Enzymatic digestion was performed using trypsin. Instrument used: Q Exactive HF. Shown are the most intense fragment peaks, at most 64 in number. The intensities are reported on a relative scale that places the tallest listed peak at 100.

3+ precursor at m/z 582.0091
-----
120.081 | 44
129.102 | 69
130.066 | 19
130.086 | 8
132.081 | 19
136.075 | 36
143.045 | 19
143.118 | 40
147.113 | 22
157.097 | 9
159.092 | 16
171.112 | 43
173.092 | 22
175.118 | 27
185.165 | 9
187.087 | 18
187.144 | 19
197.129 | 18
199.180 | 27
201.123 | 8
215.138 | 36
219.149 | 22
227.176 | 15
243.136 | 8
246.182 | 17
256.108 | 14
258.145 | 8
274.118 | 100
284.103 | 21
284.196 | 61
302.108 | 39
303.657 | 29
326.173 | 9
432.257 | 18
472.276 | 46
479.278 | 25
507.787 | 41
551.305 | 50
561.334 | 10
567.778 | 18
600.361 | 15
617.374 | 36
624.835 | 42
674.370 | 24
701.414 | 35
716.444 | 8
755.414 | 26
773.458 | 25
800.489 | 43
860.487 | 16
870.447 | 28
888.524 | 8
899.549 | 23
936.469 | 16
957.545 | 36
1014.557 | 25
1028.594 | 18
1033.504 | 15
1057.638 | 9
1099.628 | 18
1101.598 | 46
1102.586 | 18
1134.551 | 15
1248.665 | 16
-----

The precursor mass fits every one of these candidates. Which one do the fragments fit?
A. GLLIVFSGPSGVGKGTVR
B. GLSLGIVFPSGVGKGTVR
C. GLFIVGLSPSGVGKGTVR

It is A, GLLIVFSGPSGVGKGTVR. b and y ions matched to peaks: 17 for A, 11 for B and 10 for C.

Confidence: very high, 99%
Peak annotations: 175.118 [y_1], 432.257 [y_4], 617.374 [y_6], 716.444 [y_7], 773.458 [y_8], 860.487 [y_9], 957.545 [y_10], 479.278 [y_10²⁺], 1014.557 [y_11], 507.787 [y_11²⁺], 1101.598 [y_12], 551.305 [y_12²⁺], 1248.665 [y_13], 624.835 [y_13²⁺], 674.370 [y_14²⁺], 171.112 [b_2], 284.196 [b_3], 143.118 [a_2], 258.145 [GTV internal], 120.081 [F immonium]
Probably co-isolated: DWEITAEVVTKPEVK, 3+, precursor 581.98. Ions: 147.113 [y_1], 246.182 [y_2], 472.276 [y_4], 701.414 [y_6], 800.489 [y_7], 899.549 [y_8], 1028.594 [y_9], 1099.628 [y_10]